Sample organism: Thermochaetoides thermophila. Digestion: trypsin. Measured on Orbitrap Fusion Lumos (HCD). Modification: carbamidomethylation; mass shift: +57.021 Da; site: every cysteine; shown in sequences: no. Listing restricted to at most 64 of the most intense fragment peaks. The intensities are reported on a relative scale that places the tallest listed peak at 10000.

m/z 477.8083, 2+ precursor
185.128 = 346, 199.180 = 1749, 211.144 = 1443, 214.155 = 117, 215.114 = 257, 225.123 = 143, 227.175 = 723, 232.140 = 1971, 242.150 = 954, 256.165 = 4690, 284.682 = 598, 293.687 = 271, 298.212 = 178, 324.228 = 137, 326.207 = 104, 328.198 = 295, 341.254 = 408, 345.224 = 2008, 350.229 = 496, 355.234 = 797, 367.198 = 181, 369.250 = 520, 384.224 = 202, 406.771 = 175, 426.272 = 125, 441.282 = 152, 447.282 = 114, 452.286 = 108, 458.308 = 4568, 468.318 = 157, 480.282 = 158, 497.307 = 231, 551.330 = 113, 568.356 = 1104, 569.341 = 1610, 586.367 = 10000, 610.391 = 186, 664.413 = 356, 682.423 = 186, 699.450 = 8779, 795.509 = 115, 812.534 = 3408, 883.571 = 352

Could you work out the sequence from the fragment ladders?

The neutral mass calculated from the precursor m/z 477.8083 and charge 2+ is 953.602 Da.

Take water plus a proton (19.018) as the start and read the y series from the C-terminus:
y2 232.140: +213.122 = a mass that would fit G + R, or N + V
y3 345.224: +113.084 = L/I
y4 458.308: +113.084 = L/I
y5 586.367: +128.059 = Q
y6 699.450: +113.083 = L/I
y7 812.534: +113.084 = L/I
y8 883.571: +71.037 = A
From the final y ion to the whole peptide (MH+): 71.04 = A

We read the b series from the N-terminus, starting from a proton (1.007):
b 256.165: +255.158 = a mass that would fit R + V
b 369.250: +113.085 = L/I
b 497.307: +128.057 = Q
b 610.391: +113.084 = L/I
Remaining mass between the last b ion and MH+ - H2O: 326.21 = a gap (residues unknown)

Result: AALLQLL[213.122 Da], incomplete where a mass is shown. L = Leu or Ile.

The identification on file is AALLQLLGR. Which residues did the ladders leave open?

The gap of 213.122 is GR, calculated 213.123.
The peptide's calculated mass is 953.602 Da.

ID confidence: 0.99
Interpreted peaks:
232.14 y2
345.22 y3
458.31 y4
586.37 y5
293.69 y5^2+
699.45 y6
350.23 y6^2+
812.53 y7
406.77 y7^2+
883.57 y8
256.17 b3
369.25 b4
497.31 b5
610.39 b6
215.11 y2-NH3
328.20 y3-NH3
441.28 y4-NH3
569.34 y5-NH3
682.42 y6-NH3
795.51 y7-NH3
480.28 b5-NH3
341.25 a4
185.13 int. AL
199.18 int. LL-CO
214.16 int. LQ-CO
227.18 int. LL
242.15 int. LQ
298.21 int. ALL
355.23 int. LLQ
426.27 int. ALLQ
468.32 int. LLQL